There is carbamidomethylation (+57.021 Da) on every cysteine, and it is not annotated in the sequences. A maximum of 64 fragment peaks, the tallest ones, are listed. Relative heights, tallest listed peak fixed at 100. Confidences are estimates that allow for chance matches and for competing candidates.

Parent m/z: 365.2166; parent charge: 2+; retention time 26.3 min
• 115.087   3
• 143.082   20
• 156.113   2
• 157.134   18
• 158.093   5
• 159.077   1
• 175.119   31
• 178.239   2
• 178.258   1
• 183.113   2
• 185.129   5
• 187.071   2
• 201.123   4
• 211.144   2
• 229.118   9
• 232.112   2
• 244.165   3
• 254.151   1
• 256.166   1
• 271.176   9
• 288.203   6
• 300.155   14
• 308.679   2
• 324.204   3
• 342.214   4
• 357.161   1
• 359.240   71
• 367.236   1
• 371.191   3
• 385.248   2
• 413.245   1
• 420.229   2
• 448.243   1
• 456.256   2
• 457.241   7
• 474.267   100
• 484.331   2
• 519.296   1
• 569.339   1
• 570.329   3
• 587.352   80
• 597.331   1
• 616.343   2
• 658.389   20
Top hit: AALDAIR
Match probability: 0.99
Runners-up: n/a
Mods: none; Chemical formula: C31H56N10O10; Monoisotopic mass: 728.4181 Da; Mass error: +0.8 ppm; Bonds covered: 6 of 6; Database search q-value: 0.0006; Observed mass: 728.419 Da
Peak labels:
- a2, 115.087
- b2, 143.082
- internal-AL-28, 157.134
- y1-17, 158.093
- internal-DA-28, 159.077
- y1, 175.119
- internal-AL, 185.129
- internal-DA, 187.071
- internal-LD-28, 201.123
- internal-LD, 229.118
- b3, 256.166
- y2-17, 271.176
- y2, 288.203
- internal-ALD, 300.155
- y3-17, 342.214
- y3, 359.240
- b4, 371.191
- y4-18, 456.256
- y4-17, 457.241
- y4, 474.267
- y5-18, 569.339
- y5-17, 570.329
- y5, 587.352
- y6, 658.389

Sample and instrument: The sample was obtained from Moorella thermoacetica ATCC 39073. Sample details: strain: ATCC 39073. Proteins were proteolysed with trypsin. Instrument: Orbitrap Fusion Lumos (fragmentation by HCD).